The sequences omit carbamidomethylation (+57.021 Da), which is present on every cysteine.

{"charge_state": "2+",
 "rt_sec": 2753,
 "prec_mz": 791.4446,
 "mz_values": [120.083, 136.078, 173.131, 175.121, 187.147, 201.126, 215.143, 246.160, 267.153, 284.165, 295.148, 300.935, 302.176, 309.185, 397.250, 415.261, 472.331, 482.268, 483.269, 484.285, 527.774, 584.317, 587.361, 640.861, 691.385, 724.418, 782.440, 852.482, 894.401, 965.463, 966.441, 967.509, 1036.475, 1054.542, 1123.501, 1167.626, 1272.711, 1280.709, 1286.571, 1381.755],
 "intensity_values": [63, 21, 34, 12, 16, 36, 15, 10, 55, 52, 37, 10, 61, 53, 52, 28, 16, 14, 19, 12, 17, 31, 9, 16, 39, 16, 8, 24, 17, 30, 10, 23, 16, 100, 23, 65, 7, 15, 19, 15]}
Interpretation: SITIISDQHDLIAR
Est. probability: 99%
Molecular formula: C68H116N20O23; Calculated mass: 1580.8522 Da; Error: +14.2 ppm; Matched intensity: 64%; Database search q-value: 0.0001; Residues the ladder does not order: S1-I2
Peak annotations: 175.121 is y1, 246.160 is y2, 472.331 is y4, 587.361 is y5, 724.418 is y6, 852.482 is y7, 967.509 is y8, 1054.542 is y9, 527.774 is y9 2+, 1167.626 is y10, 584.317 is y10 2+, 1280.709 is y11, 640.861 is y11 2+, 1381.755 is y12, 691.385 is y12 2+, 201.126 is b2, 302.176 is b3, 415.261 is b4, 284.165 is b3-H2O, 397.250 is b4-H2O, 173.131 is a2, 782.440 is parent-H2O 2+, 187.147 is int. IT-CO, 215.143 is int. IT

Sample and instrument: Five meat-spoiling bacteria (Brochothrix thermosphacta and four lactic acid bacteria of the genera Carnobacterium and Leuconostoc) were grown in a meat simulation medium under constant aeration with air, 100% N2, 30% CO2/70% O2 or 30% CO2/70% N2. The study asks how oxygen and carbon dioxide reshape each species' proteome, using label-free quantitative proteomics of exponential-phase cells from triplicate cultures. The proteins underwent trypsin digestion. Mass spectrometer: Q Exactive HF-X. Fragmentation method: HCD.